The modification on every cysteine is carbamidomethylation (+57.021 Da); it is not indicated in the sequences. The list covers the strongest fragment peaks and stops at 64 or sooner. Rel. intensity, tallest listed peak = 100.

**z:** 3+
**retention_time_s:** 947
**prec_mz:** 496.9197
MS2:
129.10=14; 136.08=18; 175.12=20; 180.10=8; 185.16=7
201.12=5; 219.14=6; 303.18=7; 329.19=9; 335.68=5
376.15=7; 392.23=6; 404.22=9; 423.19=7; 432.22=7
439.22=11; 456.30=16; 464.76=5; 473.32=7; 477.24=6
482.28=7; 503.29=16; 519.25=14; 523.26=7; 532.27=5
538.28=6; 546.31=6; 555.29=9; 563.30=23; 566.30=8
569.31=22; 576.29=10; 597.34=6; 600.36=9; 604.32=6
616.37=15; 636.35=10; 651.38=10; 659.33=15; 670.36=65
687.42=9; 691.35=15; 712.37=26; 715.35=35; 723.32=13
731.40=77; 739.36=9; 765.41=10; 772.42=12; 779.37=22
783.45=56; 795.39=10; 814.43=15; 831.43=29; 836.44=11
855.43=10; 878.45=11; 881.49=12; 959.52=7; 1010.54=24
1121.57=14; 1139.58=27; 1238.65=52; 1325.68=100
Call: YSVEEGRLPEGPR [secure, 99%]
PTMs: none | Molecular formula: C64H101N19O22 | Theoretical neutral mass: 1487.7369 Da | Mass error: +0.3 ppm | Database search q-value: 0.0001 | From protein: NADP-dependent oxidoreductase domain-containing protein (CHLRE_04g216350v5, A0A2K3DTP5) | Location: 214-226 | Species: Chlamydomonas reinhardtii | Precursor neutral mass: 1487.737 Da | Residues whose order the peaks leave open: G6-L8, P9-E10, G11-P12
Peak identities:
ion	m/z
y1	175.12
y3	329.19
y5	555.29
y8	881.49
y9	1010.54
y10	1139.58
y11	1238.65
y12	1325.68
y7-NH3 2+	404.22
y10-H2O	1121.57
Y immonium	136.08

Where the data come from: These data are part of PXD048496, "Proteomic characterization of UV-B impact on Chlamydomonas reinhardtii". The biological source of the sample is Chlamydomonas reinhardtii. Conditions of this sample: material: cells, membrane-enriched pellet; treatment: control (UV-B blocked); time: 16 h; medium: High Salt Medium. Digestion enzyme: trypsin. The peptides were measured on Q Exactive HF.